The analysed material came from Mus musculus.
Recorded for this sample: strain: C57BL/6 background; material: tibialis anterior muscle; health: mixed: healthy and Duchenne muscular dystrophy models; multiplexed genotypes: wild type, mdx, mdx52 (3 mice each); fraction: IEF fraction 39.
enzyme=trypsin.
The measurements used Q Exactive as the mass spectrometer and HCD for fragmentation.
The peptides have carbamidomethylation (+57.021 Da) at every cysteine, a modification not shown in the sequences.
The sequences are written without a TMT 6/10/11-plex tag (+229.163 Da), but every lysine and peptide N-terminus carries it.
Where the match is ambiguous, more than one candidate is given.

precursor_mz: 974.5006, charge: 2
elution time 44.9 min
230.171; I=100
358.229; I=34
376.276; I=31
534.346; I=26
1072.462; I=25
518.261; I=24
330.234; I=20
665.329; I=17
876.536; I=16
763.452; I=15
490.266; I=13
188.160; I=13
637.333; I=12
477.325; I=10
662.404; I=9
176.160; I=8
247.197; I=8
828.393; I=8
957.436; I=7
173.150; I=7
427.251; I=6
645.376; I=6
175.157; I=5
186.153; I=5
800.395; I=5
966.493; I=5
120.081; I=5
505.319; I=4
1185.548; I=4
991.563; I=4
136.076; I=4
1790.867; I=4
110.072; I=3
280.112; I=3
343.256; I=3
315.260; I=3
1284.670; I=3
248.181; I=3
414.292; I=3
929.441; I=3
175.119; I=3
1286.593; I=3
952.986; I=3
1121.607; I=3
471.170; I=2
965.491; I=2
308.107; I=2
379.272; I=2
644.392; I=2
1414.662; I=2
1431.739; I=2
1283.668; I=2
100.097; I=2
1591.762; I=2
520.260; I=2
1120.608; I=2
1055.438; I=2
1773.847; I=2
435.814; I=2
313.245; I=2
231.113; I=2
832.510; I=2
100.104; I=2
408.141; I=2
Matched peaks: 376.276: y_1 +K; 477.325: y_2 +T; 534.346: y_3 +G; 662.404: y_4 +Q; 763.452: y_5 +T; 876.536: y_6 +I; 991.563: y_7 +D; 1120.608: y_8 +E; 1283.668: y_9 +Y; 358.229: b_1 +Q; 518.261: b_2 +C; 665.329: b_3 +F; 828.393: b_4 +Y; 957.436: b_5 +E; 1072.462: b_6 +D; 1185.548: b_7 +I; 1286.593: b_8 +T; 1414.662: b_9 +Q; 644.392: y_4-H2O; 645.376: y_4-NH3; 1055.438: b_6-NH3; 330.234: a_1; 490.266: a_2; 637.333: a_3; 800.395: a_4; 929.441: a_5; 965.491: parent-H2O++; 280.112: int. CF-CO; 308.107: int. CF; 408.141: int. YED; 471.170: int. CFY; 120.081: imm. F; 136.076: imm. Y; 230.171: tag ion; 1121.607: y_8 13C; 1284.670: y_9 13C
Putative IDs: {"QCFYEDITQGTK": "99%"}
Mods: only the fixed ones; Chemical formula: C80[13C]8H136N18[15N]2O27S; Monoisotopic mass: 1946.9814 Da; Matched intensity: 80%; Cleavages seen: 11 of 11; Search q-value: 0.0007; Protein match: Transmembrane emp24 domain-containing protein 7 (Tmed7, D3YZZ5); Residues: 47-58; Organism: Mus musculus; Residues whose order the peaks leave open: none